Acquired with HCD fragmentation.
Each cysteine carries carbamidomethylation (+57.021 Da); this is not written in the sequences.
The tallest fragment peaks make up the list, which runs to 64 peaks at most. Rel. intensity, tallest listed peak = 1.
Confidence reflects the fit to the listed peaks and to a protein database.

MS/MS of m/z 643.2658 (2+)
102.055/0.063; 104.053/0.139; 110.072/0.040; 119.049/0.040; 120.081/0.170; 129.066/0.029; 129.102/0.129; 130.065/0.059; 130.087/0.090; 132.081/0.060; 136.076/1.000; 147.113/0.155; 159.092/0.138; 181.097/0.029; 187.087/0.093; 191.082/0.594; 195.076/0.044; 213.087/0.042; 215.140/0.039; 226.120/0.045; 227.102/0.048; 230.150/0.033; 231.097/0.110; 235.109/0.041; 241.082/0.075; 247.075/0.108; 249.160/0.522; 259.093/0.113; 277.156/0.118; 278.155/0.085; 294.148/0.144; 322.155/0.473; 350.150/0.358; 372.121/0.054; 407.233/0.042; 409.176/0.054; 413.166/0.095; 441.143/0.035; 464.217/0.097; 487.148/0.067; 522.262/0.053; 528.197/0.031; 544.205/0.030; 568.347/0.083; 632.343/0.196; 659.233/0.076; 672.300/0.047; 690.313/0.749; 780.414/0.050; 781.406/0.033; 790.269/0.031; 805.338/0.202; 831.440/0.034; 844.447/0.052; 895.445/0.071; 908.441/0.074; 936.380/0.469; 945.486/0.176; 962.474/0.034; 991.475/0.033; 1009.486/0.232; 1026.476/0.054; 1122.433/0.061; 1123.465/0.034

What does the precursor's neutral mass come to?
Multiplying (m/z − 1.00728) by 2 gives a neutral mass of 1284.517 Da.

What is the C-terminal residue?
The residue is lysine (K).

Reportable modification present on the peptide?
No, there is none to report.

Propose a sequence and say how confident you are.
YWMDPEGEMK, 99%

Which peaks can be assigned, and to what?
147.113: y1, 278.155: y2, 464.217: y4, 690.313: y6, 805.338: y7, 936.380: y8, 350.150: b2, 129.102: y1-H2O, 130.087: y1-NH3, 672.300: y6-H2O, 322.155: a2, 213.087: DP internal, 227.102: PE internal, 247.075: MD internal, 413.166: PEGE internal, 544.205: PEGEM internal, 102.055: imm E, 104.053: imm M, 136.076: imm Y, 159.092: imm W

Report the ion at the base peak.
What appears at m/z 136.076 is imm Y, namely the immonium ion of tyrosine.

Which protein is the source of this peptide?
Activated RNA polymerase II transcriptional coactivator p15 (SUB1, P53999), residues 88 to 97.

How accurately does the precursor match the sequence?
The error is +1.2 ppm relative to the theoretical m/z of 643.2650.